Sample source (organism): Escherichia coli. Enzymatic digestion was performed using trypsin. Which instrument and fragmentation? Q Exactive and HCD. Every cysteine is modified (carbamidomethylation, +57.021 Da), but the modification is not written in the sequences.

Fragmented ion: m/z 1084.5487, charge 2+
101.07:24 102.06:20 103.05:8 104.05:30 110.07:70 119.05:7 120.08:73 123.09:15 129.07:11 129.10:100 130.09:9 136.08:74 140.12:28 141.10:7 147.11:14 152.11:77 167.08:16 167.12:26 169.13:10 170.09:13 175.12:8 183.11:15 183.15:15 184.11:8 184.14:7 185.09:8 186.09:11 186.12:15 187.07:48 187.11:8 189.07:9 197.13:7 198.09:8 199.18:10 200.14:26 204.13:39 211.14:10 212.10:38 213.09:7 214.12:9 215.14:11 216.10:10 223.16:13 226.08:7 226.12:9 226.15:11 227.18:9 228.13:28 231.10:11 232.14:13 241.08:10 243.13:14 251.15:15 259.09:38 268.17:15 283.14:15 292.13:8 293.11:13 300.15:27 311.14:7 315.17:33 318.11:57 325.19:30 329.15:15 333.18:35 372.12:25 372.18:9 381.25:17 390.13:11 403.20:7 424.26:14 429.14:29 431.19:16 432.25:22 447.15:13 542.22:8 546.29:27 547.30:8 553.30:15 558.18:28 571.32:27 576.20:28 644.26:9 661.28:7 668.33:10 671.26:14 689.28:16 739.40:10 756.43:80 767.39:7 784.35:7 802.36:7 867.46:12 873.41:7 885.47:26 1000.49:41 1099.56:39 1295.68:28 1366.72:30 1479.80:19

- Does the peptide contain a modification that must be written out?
  Yes; crotonylation on K9.

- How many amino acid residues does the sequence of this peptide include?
  The peptide has 19 residues.

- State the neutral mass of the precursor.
  Evaluating 2 × (m/z − 1.00728) gives 2167.083 Da.

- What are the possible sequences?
  EEMGEILAK[+68.0262]VDEPLNVEGK (99%)

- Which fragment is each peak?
  147.11 [y1] | 204.13 [y2] | 333.18 [y3] | 432.25 [y4] | 546.29 [y5] | 756.43 [y7] | 885.47 [y8] | 1000.49 [y9] | 1099.56 [y10] | 1295.68 [y11] | 1366.72 [y12] | 1479.80 [y13] | 259.09 [b2] | 390.13 [b3] | 447.15 [b4] | 576.20 [b5] | 689.28 [b6] | 802.36 [b7] | 873.41 [b8] | 129.10 [y1-H2O] | 130.09 [y1-NH3] | 186.12 [y2-H2O] | 187.11 [y2-NH3] | 315.17 [y3-H2O] | 739.40 [y7-NH3] | 867.46 [y8-H2O] | 241.08 [b2-H2O] | 372.12 [b3-H2O] | 429.14 [b4-H2O] | 558.18 [b5-H2O] | 784.35 [b7-H2O] | 102.06 [a1] | 231.10 [a2] | 661.28 [a6] | 300.15 [internal GEI] | 318.11 [internal EMG] | 325.19 [internal PLN] | 381.25 [internal LAK[+68.0262]] | 424.26 [internal PLNV] | 431.19 [internal MGEI] | 104.05 [immonium M]